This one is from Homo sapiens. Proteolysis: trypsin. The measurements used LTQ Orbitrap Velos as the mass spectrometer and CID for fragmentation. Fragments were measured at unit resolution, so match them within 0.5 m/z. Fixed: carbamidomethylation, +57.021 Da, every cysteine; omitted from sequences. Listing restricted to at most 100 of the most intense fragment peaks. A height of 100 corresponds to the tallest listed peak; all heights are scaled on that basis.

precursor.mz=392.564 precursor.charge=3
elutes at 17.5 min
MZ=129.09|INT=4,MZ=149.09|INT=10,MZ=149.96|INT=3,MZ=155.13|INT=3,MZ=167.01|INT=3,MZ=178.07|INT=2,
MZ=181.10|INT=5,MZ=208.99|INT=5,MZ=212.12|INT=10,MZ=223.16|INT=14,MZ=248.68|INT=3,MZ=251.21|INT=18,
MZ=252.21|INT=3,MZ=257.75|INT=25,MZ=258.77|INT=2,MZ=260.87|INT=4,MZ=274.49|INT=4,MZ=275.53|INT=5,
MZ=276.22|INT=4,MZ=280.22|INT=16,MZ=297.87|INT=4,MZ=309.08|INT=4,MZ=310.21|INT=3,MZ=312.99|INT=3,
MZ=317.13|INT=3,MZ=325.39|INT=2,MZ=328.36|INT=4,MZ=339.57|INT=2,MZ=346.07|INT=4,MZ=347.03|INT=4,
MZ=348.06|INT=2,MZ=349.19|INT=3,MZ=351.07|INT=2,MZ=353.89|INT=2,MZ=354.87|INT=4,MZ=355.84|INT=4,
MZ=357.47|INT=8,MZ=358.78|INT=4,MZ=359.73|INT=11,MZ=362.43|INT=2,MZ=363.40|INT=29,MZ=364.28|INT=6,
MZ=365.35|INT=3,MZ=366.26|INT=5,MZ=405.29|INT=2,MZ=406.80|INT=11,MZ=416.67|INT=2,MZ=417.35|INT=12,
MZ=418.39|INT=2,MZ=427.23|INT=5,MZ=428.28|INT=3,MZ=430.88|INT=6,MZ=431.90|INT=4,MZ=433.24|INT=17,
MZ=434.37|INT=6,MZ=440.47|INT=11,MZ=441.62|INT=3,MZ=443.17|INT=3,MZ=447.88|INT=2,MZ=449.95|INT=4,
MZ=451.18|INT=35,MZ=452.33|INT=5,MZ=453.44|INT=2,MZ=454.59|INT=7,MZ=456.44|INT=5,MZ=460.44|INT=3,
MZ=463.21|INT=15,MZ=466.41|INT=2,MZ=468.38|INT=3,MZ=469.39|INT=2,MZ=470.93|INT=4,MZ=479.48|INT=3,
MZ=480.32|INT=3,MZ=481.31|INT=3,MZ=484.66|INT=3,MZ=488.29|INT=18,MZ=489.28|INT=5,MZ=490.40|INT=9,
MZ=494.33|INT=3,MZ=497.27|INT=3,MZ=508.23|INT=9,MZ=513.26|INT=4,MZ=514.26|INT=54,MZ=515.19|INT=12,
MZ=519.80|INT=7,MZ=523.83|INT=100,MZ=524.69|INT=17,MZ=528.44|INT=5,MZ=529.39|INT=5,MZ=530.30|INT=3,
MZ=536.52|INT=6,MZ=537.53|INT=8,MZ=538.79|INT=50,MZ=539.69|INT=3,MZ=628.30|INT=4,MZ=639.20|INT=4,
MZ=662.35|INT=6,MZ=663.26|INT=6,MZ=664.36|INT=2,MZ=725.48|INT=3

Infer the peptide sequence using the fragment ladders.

The precursor sits at m/z 392.564 with charge 3+, so the neutral mass is 1174.670 Da.

Reading from the C-terminal end, the y series starts at water plus a proton (19.018):
y 181.10: +162.08 = an unread stretch
y 280.22: +99.12 = V
y 417.35: +137.13 = H
y 514.26: +96.91 = P
y 628.30: +114.04 = N
y 725.48: +97.18 = P
The gap from the last y ion to the whole peptide (MH+) is 450.20, which corresponds to an unread stretch

b ladder, starting at 1.007 for a proton, read from the N-terminus:
b2 251.21: +250.20 = a gap consistent with H + L/I, or S + Y
b4 451.18: +199.97 = a gap consistent with A + E, or L/I + S, or T + V
b6 662.35: +211.17 = a gap consistent with N + P

The steps fix {250.20}{199.97}PNPHV{162.08}, where a mass stands for residues that they leave open.

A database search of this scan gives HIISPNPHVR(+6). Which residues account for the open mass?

HI weighs 250.143, for the gap of 250.20.
IS weighs 200.116, for the gap of 199.97.
R(+6) weighs 162.121, for the gap of 162.08.
The whole peptide comes to 1174.667 Da, against 1174.670 measured.

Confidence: 99%
Explained peaks: 181.10 [y1], 223.16 [a2], 251.21 [b2], 257.75 [y4 2+], 280.22 [y2], 363.40 [y6 2+], 406.80 [y7 2+], 417.35 [y3], 418.39 [y3 isotope], 433.24 [b4-H2O], 434.37 [b4-H2O isotope], 451.18 [b4], 452.33 [b4 isotope], 463.21 [y8 2+], 514.26 [y4], 515.19 [y4 isotope], 628.30 [y5], 662.35 [b6], 725.48 [y6]